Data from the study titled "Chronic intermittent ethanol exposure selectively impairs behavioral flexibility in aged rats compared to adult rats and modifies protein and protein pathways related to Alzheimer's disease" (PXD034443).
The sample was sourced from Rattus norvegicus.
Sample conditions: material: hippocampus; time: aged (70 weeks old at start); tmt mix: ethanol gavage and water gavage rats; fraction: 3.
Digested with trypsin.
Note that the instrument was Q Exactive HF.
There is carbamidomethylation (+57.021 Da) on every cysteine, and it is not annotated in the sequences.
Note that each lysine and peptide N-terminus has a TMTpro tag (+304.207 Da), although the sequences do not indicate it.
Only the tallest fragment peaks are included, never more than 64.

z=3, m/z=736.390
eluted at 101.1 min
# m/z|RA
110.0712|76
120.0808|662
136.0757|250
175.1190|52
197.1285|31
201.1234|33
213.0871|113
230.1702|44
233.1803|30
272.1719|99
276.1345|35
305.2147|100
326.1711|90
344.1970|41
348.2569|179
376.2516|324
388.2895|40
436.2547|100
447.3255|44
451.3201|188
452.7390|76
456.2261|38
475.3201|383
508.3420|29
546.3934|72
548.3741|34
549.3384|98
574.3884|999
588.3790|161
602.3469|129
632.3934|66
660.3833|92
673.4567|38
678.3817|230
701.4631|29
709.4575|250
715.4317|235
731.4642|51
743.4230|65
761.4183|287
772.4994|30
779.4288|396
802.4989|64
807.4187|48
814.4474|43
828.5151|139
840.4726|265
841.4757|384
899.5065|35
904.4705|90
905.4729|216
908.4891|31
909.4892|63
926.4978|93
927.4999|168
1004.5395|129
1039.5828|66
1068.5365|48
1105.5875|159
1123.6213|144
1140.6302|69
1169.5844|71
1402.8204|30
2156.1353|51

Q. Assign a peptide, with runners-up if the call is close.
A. MLETFLTYPM[Oxidation]FQIPR
Confidence: confident, 99%

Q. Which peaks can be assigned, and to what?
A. 175.1190 [y1], 272.1719 [y2], 660.3833 [y5], 807.4187 [y6], 904.4705 [y7], 452.7390 [y7++], 436.2547 [b1], 549.3384 [b2], 678.3817 [b3], 779.4288 [b4], 926.4978 [b5], 1039.5828 [b6], 1140.6302 [b7], 743.4230 [y6-CH4SO], 840.4726 [y7-CH4SO], 761.4183 [b4-H2O], 908.4891 [b5-H2O], 120.0808 [immonium F], 136.0757 [immonium Y], 305.2147 [whole tag]

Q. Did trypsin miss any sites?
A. Missed cleavages: none.

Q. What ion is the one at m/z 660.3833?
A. m/z: 660.3833 | Ion: y5 | Description: the last 5 residues (FQIPR), charge 1+

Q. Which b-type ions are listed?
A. b1, b2, b3, b4, b5, b6 and b7.